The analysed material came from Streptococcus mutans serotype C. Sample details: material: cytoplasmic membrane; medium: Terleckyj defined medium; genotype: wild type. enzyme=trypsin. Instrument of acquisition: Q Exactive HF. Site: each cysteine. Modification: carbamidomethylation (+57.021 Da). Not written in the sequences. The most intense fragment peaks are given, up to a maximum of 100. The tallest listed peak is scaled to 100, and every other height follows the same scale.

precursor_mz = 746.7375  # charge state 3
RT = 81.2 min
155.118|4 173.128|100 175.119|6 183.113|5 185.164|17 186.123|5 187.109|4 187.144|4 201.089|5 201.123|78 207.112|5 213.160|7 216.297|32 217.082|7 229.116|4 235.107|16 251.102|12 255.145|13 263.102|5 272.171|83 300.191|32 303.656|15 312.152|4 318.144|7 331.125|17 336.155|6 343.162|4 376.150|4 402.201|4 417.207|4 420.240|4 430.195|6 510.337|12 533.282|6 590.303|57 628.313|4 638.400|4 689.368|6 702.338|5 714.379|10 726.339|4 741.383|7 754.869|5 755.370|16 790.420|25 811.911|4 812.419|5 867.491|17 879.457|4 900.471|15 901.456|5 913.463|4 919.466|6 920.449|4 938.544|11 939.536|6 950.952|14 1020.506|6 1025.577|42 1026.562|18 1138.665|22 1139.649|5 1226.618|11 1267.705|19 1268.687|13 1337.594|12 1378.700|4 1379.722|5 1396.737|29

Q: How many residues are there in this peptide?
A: The peptide is 20 residues long.

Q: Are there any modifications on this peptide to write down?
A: No modification to report.

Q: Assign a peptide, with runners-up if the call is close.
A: SLVLSENVEELSATQQHLIK [confident]

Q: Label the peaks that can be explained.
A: y3²⁺ at 187.14, y4 at 510.34, y5 at 638.40, y7 at 867.49, y8 at 938.54, y9 at 1025.58, y10 at 1138.67, y11 at 1267.71, y12 at 1396.74, y16²⁺ at 913.46, b2 at 201.12, b3 at 300.19, y12-NH3 at 1379.72, b2-H2O at 183.11, a2 at 173.13, int. LV-CO at 185.16, int. LV at 213.16, int. SE at 217.08, int. VE at 229.12, int. SEN at 331.13, int. ENV at 343.16, int. SENV at 430.20
Another precursor seems to contribute: YATVKPIRDEDGYIYDYETVGNFPR/4 at m/z 746.11, with y1 at 175.12, b2 at 235.11, y2 at 272.17, b3 at 336.16, y4 at 533.28, y5 at 590.30, y6 at 689.37, y7 at 790.42, y8 at 919.47